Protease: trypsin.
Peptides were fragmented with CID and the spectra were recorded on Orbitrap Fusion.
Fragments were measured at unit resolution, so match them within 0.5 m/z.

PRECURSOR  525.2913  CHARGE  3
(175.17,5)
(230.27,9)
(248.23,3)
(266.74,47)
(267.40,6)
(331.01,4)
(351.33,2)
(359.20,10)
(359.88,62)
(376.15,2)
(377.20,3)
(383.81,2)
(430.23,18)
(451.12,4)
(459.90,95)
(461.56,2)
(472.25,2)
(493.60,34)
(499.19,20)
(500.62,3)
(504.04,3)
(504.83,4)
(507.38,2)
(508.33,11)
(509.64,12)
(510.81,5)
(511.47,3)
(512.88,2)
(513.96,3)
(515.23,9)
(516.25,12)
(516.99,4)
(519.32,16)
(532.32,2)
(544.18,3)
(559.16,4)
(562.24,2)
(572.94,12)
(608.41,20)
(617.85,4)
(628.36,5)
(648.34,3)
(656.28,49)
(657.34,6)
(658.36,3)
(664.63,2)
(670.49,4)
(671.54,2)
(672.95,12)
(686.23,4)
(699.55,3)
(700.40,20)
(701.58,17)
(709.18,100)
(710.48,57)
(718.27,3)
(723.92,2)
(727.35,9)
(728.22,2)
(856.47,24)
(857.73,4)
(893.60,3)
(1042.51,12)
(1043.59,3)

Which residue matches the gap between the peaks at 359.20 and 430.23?
With a residue mass of 71.04, alanine (A) matches the gap of 71.03.

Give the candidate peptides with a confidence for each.
(tmt)-EAPEAEGEK(tmt)R - very high, 99%

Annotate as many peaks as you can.
175.17  y1
266.74  y2 2+
359.20  b1
359.88  y4 2+
430.23  b2
459.90  y6 2+
519.32  precursor-H2O 3+
532.32  y2
572.94  y8 2+
608.41  y9 2+
628.36  a4
656.28  b4
657.34  b4 M+1
700.40  b9 2+ or y4-H2O
727.35  b5
728.22  b5 M+1
856.47  b6
1042.51  b8
1043.59  b8 M+1